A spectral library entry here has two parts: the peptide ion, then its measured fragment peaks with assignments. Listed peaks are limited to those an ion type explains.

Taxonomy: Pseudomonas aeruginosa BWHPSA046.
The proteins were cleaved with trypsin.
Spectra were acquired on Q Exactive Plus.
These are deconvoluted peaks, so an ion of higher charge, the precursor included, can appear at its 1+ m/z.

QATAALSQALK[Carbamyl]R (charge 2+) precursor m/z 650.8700
101.072 | 26% a1
172.109 | 12% a2
175.119 | 74% y1
182.093 | 15% b2-H2O
200.103 | 30% b2
283.140 | 23% b3-H2O
284.123 | 41% b3-NH3
301.149 | 13% b3
315.166 | 14% internal-ATAA
346.217 | 17% y2
355.162 | 32% b4-NH3
425.215 | 12% b5-H2O
426.197 | 24% b5-NH3
530.342 | 18% y4
658.397 | 11% y5
728.401 | 21% y6-NH3
745.429 | 100% y6
841.497 | 10% y7-NH3
858.512 | 45% y7
929.552 | 26% y8
1000.592 | 17% y9
1101.631 | 31% y10
Confidence: 90%